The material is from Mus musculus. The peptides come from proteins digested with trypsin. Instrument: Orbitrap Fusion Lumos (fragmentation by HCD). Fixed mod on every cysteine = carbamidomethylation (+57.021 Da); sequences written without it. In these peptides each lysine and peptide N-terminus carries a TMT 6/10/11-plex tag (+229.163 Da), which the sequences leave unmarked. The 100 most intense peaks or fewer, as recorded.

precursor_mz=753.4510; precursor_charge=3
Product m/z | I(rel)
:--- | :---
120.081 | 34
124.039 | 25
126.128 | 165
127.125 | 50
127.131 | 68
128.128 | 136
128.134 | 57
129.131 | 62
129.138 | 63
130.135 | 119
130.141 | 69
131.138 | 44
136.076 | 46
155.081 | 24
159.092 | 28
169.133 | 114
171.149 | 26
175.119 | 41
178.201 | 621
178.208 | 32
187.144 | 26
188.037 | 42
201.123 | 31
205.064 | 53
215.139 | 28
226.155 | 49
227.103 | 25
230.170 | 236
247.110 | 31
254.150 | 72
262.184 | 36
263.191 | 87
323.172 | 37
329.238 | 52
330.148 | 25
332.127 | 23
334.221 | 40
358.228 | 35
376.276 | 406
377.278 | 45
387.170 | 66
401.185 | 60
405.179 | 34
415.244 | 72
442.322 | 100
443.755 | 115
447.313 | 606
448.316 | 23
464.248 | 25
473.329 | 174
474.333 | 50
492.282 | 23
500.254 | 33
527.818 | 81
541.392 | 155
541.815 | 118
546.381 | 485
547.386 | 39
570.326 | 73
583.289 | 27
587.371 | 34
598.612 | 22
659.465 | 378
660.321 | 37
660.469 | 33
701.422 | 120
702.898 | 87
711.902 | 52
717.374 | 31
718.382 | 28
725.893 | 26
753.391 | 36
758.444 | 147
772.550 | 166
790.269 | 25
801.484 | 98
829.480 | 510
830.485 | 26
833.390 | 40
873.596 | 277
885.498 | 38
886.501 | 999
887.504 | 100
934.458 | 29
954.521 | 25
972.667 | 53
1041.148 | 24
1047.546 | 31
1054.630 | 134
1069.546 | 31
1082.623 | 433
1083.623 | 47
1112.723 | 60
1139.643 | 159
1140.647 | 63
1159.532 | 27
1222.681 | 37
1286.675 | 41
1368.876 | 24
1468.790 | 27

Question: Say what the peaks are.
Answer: y(1)+ +K = 376.276 | y(2)+ +A = 447.313 | y(3)+ +V = 546.381 | y(4)+ +L = 659.465 | y(5)+ +L = 772.550 | y(6)+ +T = 873.596 | y(7)+ +V = 972.667 | b(1)+ +V = 329.238 | b(2)+ +L = 442.322 | b(3)+ +V = 541.392 | b(4)+ +C = 701.422 | b(5)+ +G = 758.444 | b(6)+ +A = 829.480 | b(7)+ +G = 886.501 | b(9)+ +PV = 1082.623 | b(10)+ +G = 1139.643 | b(11)+ +M(ox) = 1286.675 | y(9)-CH4SO+ = 1112.723 | b(11)-CH4SO+ = 1222.681 | b(13)-H2O+ = 1468.790 | a(6)+ = 801.484 | a(9)+ = 1054.630 | internal-GP = 155.081 | internal-TL-CO = 187.144 | internal-VT = 201.123 | internal-GM(ox) = 205.064 | internal-TL = 215.139 | internal-M(ox)V = 247.110 | internal-GPV = 254.150 | internal-PVGM(ox) = 401.185 | internal-GM(ox)VT = 405.179 | internal-PVGM(ox)V = 500.254 | cleaved tag = 230.170 | reporter = 126.128 | reporter = 127.125 | reporter = 127.131 | reporter = 128.128 | reporter = 128.134 | reporter = 129.131 | reporter = 129.138 | reporter = 130.135 | reporter = 130.141 | reporter = 131.138 | y(1)+ isotope = 377.278 | y(2)+ isotope = 448.316 | y(3)+ isotope = 547.386 | y(4)+ isotope = 660.469 | b(6)+ isotope = 830.485 | b(7)+ isotope = 887.504 | b(9)+ isotope = 1083.623 | b(10)+ isotope = 1140.647

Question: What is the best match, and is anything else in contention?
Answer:
* VLVCGAGPVGM(ox)VTLLVAK (99%)

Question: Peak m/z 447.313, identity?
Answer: The peak at m/z 447.313 is assigned to y(2)+, which represents the last 2 residues (AK), charge 1+.

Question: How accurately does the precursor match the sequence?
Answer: The error is +0.2 ppm relative to the theoretical m/z of 753.4509.